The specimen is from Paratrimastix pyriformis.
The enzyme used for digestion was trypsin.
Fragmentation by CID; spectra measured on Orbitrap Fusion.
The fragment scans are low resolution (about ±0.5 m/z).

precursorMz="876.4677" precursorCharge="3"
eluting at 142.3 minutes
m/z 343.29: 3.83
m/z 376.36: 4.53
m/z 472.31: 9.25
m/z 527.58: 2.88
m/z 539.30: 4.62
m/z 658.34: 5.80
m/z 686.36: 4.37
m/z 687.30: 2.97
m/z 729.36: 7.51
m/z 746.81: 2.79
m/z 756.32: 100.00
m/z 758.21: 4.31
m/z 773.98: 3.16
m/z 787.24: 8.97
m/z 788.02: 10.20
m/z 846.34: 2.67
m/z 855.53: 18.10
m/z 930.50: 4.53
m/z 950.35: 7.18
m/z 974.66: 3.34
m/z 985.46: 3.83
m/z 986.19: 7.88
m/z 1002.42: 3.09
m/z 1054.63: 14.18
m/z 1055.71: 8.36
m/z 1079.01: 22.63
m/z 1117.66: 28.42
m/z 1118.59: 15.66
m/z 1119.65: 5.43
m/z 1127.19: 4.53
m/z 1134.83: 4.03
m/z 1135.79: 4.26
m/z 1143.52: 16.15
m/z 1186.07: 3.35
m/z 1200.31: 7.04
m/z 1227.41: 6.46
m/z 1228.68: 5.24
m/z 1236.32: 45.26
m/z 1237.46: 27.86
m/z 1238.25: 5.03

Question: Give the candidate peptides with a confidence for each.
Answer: (tmt)-LEWAC(cam)LDWNRPSIAFYK(tmt)
Match probability: 99%

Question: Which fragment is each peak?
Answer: 376.36 = y1 | 539.30 = y2 | 686.36 = y3 | 1054.63 = y7 | 756.32 = y10(2+) | 1079.01 = y15(2+) | 1143.52 = y16(2+) | 343.29 = b1 | 472.31 = b2 | 658.34 = b3 | 729.36 = b4 | 1002.42 = b6 | 787.24 = b10(2+) | 1117.66 = b7 or b16-18(2+) | 1055.71 = y7+i

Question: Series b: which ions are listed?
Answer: b1, b2, b3, b4, b6 and b10.

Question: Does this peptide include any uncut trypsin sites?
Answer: Zero.

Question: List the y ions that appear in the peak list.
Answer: y1, y2, y3, y7, y10, y15 and y16.